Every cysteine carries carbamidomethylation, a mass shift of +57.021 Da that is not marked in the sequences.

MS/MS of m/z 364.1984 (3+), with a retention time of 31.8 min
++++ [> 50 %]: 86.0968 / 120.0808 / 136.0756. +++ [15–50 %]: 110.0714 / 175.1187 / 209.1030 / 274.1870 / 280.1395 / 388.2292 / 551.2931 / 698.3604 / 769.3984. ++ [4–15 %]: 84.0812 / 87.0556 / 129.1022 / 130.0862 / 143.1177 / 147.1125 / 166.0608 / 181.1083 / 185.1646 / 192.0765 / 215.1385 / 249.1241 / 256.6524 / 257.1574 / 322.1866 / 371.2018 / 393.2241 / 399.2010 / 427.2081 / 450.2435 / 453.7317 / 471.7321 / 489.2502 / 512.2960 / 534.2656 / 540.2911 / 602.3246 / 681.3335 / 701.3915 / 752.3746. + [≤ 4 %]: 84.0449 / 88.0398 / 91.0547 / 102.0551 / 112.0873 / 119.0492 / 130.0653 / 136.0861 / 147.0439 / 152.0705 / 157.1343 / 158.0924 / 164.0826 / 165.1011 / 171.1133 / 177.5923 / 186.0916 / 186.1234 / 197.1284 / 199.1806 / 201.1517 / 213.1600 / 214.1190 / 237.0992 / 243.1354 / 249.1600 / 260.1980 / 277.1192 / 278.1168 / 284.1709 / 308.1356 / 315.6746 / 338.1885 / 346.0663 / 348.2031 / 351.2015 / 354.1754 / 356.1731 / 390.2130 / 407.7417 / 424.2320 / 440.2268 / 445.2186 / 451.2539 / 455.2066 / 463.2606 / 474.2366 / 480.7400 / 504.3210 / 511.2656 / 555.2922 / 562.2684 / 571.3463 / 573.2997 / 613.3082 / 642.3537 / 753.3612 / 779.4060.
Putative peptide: IAHAFYNVR [99%]
Elemental formula: C51H75N15O12
Precursor error: +1.3 ppm
Bonds covered: 8 of 8
Taxon: Amycolatopsis mediterranei
Annotation:
m/z 175.12: y(1) +R
m/z 274.19: y(2) +V
m/z 388.23: y(3) +N
m/z 551.29: y(4) +Y
m/z 698.36: y(5) +F
m/z 769.40: y(6) +A
m/z 453.73: y(7)++ +H
m/z 489.25: y(8)++ +A
m/z 322.19: b(3) +IAH
m/z 393.22: b(4) +A
m/z 540.29: b(5) +F
m/z 158.09: y(1)-NH3
m/z 257.16: y(2)-NH3
m/z 371.20: y(3)-NH3
m/z 534.27: y(4)-NH3
m/z 681.33: y(5)-NH3
m/z 752.37: y(6)-NH3
m/z 445.22: y(7)-NH3++
m/z 480.74: y(8)-NH3++
m/z 157.13: a(2)
m/z 512.30: a(5)
m/z 181.11: internal AH-CO
m/z 186.12: internal NV-CO
m/z 209.10: internal AH
m/z 214.12: internal NV
m/z 280.14: internal AHA
m/z 356.17: internal HAF
m/z 427.21: internal AHAF
m/z 86.10: L/I immonium
m/z 87.06: N immonium
m/z 110.07: H immonium
m/z 112.09: R-NH3 immonium
m/z 120.08: F immonium
m/z 136.08: Y immonium

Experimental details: The sample derives from Amycolatopsis mediterranei S699. Conditions of this sample: material: cells. Digestion of the proteins employed trypsin. MS instrument: Q Exactive.